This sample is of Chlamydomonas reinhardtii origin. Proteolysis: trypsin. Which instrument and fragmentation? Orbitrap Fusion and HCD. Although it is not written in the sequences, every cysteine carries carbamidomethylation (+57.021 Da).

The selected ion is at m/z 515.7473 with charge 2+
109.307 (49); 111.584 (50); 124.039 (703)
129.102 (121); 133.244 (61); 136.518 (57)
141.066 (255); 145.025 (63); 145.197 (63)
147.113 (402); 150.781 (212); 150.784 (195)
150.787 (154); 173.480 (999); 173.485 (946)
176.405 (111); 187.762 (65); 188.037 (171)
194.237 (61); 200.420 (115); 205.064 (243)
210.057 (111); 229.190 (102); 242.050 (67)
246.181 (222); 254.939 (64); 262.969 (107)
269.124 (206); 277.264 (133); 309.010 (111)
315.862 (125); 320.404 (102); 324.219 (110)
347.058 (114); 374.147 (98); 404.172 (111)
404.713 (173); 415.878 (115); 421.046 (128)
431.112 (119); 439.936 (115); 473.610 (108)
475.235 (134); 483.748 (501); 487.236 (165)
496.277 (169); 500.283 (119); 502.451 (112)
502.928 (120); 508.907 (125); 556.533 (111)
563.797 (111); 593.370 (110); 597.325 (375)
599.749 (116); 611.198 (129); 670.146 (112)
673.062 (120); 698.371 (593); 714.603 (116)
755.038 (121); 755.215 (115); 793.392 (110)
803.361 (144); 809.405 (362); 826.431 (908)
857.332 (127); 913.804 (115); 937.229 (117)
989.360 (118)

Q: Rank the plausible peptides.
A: GM[+15.9949]QTTSYVK, probability 99%

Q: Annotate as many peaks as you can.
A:
  147.11 y1
  246.18 y2
  496.28 y4
  597.33 y5
  698.37 y6
  826.43 y7
  487.24 y8++
  205.06 b2
  129.10 y1-H2O
  809.41 y7-NH3
  404.71 y7-H2O++
  141.07 b2-CH4SO
  269.12 b3-CH4SO
  483.75 parent-CH4SO++

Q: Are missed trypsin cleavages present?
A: No, none.

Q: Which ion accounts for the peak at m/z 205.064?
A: The peak at m/z 205.064 is the ion b2, which here means the first 2 residues (GM), charge 1+.

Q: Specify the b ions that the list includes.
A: b2.